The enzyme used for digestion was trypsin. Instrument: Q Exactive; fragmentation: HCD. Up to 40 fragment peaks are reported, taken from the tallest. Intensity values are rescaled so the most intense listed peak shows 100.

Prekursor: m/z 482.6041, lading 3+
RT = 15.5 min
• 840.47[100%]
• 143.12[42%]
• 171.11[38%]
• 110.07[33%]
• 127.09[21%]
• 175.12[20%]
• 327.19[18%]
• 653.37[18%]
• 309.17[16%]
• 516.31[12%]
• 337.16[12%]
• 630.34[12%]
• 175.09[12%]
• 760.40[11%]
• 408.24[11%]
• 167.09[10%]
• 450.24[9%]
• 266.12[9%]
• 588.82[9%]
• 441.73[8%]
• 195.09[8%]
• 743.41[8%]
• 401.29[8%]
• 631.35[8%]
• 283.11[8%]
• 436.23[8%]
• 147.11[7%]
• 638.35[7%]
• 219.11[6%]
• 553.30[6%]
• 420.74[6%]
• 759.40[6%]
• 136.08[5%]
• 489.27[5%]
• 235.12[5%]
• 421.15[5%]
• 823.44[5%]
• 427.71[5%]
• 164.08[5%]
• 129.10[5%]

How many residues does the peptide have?
Residue count: 15.

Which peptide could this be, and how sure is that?
- VAVAAGHPLAQQGAR: confident, 99%

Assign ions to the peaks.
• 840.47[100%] y8
• 143.12[42%] a2
• 171.11[38%] b2
• 110.07[33%] imm H
• 127.09[21%] none
• 175.12[20%] y1
• 327.19[18%] none
• 653.37[18%] none
• 309.17[16%] none
• 516.31[12%] none
• 337.16[12%] int AAGH
• 630.34[12%] y6
• 175.09[12%] none
• 760.40[11%] none
• 408.24[11%] none
• 167.09[10%] int GH-28
• 450.24[9%] none
• 266.12[9%] int AGH
• 588.82[9%] y12^2
• 441.73[8%] none
• 195.09[8%] int GH
• 743.41[8%] y7
• 401.29[8%] none
• 631.35[8%] none
• 283.11[8%] none
• 436.23[8%] none
• 147.11[7%] none
• 638.35[7%] y13^2
• 219.11[6%] none
• 553.30[6%] y11^2
• 420.74[6%] y8^2
• 759.40[6%] none
• 136.08[5%] none
• 489.27[5%] y9^2
• 235.12[5%] int HP
• 421.15[5%] none
• 823.44[5%] y8-17
• 427.71[5%] none
• 164.08[5%] none
• 129.10[5%] none